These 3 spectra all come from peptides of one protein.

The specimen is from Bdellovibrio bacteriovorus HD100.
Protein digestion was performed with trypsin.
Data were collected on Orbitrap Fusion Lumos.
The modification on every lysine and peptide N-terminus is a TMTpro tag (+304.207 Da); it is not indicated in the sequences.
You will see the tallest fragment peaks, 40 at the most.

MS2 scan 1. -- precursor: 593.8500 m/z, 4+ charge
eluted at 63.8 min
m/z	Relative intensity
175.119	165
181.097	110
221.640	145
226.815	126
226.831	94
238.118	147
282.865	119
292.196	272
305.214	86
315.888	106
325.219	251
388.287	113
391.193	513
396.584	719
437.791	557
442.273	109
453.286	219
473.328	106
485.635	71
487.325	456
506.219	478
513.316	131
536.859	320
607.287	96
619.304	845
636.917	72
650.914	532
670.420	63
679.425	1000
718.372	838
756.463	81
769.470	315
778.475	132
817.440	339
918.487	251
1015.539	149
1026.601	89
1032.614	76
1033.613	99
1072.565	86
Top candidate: HKVVDLGPTVVLDSER
Estimated probability: 99%
Fragment assignments:
m/z 679.425: b7^2+
m/z 619.304: y5
m/z 718.372: y6
m/z 396.584: b5^3+
m/z 437.791: b2^2+
m/z 650.914: b6^2+
m/z 391.193: y3
m/z 506.219: y4
m/z 487.325: b3^2+
m/z 817.440: y7
m/z 536.859: b4^2+
m/z 769.470: b9-H2O^2+
m/z 292.196: b2^3+
m/z 918.487: y8
m/z 325.219: b3^3+
m/z 453.286: b7^3+
m/z 175.119: y1
m/z 1015.539: y9
m/z 221.640: b1^2+
m/z 778.475: b9^2+
m/z 442.273: b1
m/z 1026.601: b14-NH3^2+
m/z 1072.565: y10
m/z 305.214: intact tag
m/z 485.635: b8^3+
m/z 670.420: b7-H2O^2+

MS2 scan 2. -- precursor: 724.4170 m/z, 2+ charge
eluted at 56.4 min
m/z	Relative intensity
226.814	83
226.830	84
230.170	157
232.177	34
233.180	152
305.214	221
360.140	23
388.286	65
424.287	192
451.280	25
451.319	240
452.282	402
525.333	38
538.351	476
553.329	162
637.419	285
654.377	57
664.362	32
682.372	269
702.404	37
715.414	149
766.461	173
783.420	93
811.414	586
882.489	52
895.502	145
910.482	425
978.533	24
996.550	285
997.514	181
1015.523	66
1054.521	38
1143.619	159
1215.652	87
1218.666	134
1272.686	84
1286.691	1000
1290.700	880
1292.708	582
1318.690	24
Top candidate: FTEEVSK
Estimated probability: 99%
Fragment assignments:
m/z 811.414: b4
m/z 538.351: y2
m/z 910.482: b5
m/z 452.282: b1
m/z 637.419: y3
m/z 996.550: y6
m/z 682.372: b3
m/z 451.319: y1
m/z 305.214: intact tag
m/z 424.287: a1
m/z 997.514: b6
m/z 766.461: y4
m/z 553.329: b2
m/z 715.414: prec-H2O^2+
m/z 895.502: y5
m/z 783.420: a4
m/z 654.377: a3
m/z 882.489: a5
m/z 525.333: a2
m/z 664.362: b3-H2O
m/z 978.533: y6-H2O
m/z 360.140: int(TEE)

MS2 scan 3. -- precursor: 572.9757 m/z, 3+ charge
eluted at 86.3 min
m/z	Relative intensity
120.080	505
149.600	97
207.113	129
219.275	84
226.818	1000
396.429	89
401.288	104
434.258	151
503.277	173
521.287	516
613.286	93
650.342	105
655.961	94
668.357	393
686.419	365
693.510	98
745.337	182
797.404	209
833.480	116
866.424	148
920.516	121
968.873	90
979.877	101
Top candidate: ESFESFDGLLLR
Estimated probability: 99%
Fragment assignments:
m/z 521.287: b2
m/z 120.080: F immonium
m/z 668.357: b3
m/z 686.419: y6
m/z 797.404: b4
m/z 503.277: b2-H2O
m/z 434.258: b1
m/z 866.424: b5-H2O
m/z 920.516: y8
m/z 833.480: y7
m/z 650.342: b3-H2O
m/z 401.288: y3

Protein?
NADH dehydrogenase I chain G (nuoG, Q6MIR8).

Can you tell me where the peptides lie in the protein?
HKVVDLGPTVVLDSER (109-124), FTEEVSK (134-140), ESFESFDGLLLR (324-335).

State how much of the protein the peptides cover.
Of the 504 residues in the protein, the peptides cover 35, or 7%.